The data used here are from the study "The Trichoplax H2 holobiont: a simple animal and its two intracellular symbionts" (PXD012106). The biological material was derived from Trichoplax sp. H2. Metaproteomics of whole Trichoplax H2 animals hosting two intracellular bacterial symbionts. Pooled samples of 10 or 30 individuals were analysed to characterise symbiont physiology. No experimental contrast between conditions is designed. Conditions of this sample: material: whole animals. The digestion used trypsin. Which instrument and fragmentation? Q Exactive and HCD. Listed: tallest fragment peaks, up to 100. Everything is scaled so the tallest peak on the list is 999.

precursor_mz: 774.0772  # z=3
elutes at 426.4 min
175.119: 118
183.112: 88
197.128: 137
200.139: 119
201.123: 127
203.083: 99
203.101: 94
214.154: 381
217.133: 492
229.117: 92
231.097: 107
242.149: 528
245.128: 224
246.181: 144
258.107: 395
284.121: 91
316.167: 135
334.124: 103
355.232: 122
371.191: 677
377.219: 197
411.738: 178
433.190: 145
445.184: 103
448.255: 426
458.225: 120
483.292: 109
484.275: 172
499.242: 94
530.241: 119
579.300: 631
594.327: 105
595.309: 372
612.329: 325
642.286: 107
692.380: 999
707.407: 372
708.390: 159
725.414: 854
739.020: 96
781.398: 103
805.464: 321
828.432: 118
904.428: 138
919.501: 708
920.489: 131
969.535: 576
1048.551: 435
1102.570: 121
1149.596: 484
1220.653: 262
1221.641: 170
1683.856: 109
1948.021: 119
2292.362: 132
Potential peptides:
1) QIIQELPFMATENIIMAMVK 99%
Mods: none; Calculated monoisotopic mass: 2319.2041 Da; Share of listed intensity explained: 79%; Source protein: Adenylosuccinate lyase (TRIADDRAFT_20946, B3RQ98); Location: 365-384; Order not fixed by the main ion series: Q1-I2, P7-F8, M9-A10, V19-K20
Fragment ions: y6 = 692.380, b6 = 725.414, y8 = 919.501, internal-IQE = 371.191, y5 = 579.300, b8 = 969.535, b2 = 242.149, internal-PF-CO = 217.133, y10 = 1149.596, y9 = 1048.551, y4 = 448.255, internal-QE = 258.107, a2 = 214.154, b6-H2O = 707.407, b5-NH3 = 595.309, b5 = 612.329, y7 = 805.464, internal-PF = 245.128, y3 = 377.219, internal-IIQE = 484.275, b6-NH3 = 708.390, internal-MAMV = 433.190, y2 = 246.181, internal-IMA = 316.167, b3 = 355.232, internal-TENI = 458.225, b4 = 483.292, internal-TE = 231.097, b5-H2O = 594.327, internal-MAM = 334.124, internal-MA = 203.083, internal-TE-CO = 203.101